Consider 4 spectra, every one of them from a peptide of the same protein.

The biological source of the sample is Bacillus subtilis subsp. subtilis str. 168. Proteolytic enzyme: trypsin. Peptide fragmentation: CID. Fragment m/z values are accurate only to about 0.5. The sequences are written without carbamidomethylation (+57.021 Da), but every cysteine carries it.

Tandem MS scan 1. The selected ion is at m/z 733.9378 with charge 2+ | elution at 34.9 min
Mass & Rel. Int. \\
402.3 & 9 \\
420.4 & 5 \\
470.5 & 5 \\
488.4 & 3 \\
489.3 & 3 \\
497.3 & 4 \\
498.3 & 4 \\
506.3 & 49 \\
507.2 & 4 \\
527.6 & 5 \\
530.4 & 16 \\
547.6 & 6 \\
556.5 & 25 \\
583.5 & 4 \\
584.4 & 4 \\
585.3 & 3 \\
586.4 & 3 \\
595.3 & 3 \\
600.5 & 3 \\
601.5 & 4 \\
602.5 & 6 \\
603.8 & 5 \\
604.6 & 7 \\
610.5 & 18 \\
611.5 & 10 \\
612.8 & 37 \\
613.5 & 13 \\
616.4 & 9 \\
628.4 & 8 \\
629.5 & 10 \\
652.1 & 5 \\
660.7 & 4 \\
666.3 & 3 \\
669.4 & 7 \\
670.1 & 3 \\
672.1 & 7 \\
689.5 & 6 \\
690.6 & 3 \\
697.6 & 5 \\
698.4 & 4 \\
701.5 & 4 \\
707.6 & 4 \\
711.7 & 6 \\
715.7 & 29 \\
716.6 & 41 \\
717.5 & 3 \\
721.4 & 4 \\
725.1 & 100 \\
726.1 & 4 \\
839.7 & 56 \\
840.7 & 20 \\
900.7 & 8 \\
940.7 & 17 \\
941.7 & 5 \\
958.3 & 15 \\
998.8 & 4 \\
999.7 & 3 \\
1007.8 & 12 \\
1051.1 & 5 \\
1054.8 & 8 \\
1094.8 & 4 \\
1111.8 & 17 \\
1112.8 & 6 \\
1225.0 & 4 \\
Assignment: ELIGNTPIVKLNR (confidence 0.99)
Fragment annotation:
402.3 y3
420.4 y7++
530.4 y4
556.5 y10++
610.5 b6-H2O
612.8 y11++
628.4 b6
629.5 y5
725.1 p-H2O++
839.7 y7
840.7 y7 M+1
940.7 y8
941.7 y8 M+1
1054.8 y9
1094.8 y10-NH3
1111.8 y10
1112.8 y10 M+1
1225.0 y11

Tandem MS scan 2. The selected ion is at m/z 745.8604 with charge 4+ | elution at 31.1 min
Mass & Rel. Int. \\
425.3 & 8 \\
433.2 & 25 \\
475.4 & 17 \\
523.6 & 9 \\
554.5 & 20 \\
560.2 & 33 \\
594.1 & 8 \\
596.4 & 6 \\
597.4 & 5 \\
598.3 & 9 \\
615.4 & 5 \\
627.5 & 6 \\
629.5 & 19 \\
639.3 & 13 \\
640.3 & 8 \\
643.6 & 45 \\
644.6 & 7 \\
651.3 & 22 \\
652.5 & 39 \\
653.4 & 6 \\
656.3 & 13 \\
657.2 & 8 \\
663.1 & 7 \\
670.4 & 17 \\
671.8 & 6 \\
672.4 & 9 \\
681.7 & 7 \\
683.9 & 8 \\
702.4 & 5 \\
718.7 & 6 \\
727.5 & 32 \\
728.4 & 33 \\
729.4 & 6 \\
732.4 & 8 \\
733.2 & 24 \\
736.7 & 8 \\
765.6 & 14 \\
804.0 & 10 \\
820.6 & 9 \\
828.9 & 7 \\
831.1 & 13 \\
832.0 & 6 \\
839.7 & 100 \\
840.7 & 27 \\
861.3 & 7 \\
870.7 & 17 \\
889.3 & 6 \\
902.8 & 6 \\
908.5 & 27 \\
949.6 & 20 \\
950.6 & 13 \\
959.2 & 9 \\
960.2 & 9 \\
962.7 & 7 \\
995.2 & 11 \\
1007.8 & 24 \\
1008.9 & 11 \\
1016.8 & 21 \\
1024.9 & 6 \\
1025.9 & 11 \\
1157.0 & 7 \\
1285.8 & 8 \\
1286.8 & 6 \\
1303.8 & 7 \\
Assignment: EELAEKHGYFVPQQFNNPSNPEIHR (confidence 0.99)
Fragment annotation:
475.4 y8++
554.5 y4
560.2 y14+++
651.3 y5
652.5 b11++
663.1 y11++
672.4 a6 or b17-H2O+++
765.6 y6
804.0 y20+++ or b21-H2O+++
828.9 b14++
839.7 y14++
870.7 y22+++
889.3 y15++
908.5 y23+++
949.6 y8
950.6 y8 M+1
962.7 y16++
1007.8 b17-H2O++
1016.8 b17++
1285.8 b11-H2O
1303.8 b11

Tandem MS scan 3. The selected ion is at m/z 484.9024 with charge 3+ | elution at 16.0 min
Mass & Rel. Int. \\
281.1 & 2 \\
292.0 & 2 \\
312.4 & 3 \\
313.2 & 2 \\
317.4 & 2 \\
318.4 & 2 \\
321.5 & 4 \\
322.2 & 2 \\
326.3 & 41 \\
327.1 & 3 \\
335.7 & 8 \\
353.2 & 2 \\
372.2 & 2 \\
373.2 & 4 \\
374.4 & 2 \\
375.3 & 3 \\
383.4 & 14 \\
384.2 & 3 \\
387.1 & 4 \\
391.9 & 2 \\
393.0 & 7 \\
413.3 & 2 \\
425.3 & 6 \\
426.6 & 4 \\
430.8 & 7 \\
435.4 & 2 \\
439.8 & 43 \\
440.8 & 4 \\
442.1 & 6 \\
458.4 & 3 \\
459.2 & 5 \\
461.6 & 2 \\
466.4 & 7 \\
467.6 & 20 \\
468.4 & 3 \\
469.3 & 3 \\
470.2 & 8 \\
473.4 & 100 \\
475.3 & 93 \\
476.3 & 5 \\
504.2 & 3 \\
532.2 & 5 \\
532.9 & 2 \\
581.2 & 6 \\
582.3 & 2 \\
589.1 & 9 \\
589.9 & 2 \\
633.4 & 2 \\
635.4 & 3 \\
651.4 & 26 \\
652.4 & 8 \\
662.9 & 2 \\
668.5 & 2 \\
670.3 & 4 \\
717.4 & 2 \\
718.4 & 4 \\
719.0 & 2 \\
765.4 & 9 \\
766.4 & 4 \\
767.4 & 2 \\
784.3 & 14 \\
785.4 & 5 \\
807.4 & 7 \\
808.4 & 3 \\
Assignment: QFNNPSNPEIHR (confidence 0.99)
Fragment annotation:
326.3 y5++
372.2 b3-H2O
383.4 y6++
425.3 y3
475.3 y8++
504.2 b4
589.1 y10++
651.4 y5
652.4 y5 M+1
765.4 y6
766.4 y6 M+1
784.3 b7-H2O
785.4 b7-H2O M+1

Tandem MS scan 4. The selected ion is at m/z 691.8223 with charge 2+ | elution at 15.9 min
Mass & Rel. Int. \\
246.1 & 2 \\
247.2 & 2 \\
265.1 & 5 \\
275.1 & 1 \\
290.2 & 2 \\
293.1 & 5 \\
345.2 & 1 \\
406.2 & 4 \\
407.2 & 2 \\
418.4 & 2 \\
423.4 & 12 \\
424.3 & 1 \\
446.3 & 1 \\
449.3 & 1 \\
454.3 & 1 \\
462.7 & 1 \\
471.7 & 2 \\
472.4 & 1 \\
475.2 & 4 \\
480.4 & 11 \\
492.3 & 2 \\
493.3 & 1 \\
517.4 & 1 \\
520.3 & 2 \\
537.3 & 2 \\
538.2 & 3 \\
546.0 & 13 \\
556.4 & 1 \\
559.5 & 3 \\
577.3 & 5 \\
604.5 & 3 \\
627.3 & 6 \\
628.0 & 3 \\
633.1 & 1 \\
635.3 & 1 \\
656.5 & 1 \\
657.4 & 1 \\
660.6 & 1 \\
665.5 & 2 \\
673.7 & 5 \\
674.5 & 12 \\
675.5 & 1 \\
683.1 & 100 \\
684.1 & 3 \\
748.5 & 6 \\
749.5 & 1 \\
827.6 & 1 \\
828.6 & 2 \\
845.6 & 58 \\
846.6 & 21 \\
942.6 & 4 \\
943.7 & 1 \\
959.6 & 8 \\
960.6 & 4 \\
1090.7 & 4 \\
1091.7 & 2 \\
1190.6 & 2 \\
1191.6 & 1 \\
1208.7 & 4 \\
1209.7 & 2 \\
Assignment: EYMNPGSSVKDR (confidence 0.99)
Fragment annotation:
265.1 a2
290.2 y2
293.1 b2
406.2 b3-H2O
407.2 b3-H2O M+1
418.4 y3
423.4 y8++
480.4 y9++
517.4 y4
538.2 b4
546.0 y10++
604.5 y5
627.3 y11++
674.5 y6-NH3 or b6-H2O
683.1 p-H2O++
748.5 y7
749.5 y7 M+1
828.6 y8-NH3
845.6 y8
846.6 y8 M+1
942.6 y9-NH3
943.7 y9-NH3 M+1
959.6 y9
960.6 y9 M+1
1090.7 y10
1091.7 y10 M+1
1190.6 b11-H2O
1208.7 b11
1209.7 b11 M+1

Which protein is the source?
Cysteine synthase (cysK, P37887).

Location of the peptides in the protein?
ELIGNTPIVKLNR (10-22), EYMNPGSSVKDR (36-47), EELAEKHGYFVPQQFNNPSNPEIHR (131-155), QFNNPSNPEIHR (144-155).

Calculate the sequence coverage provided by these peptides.
50 of 308 residues (16%).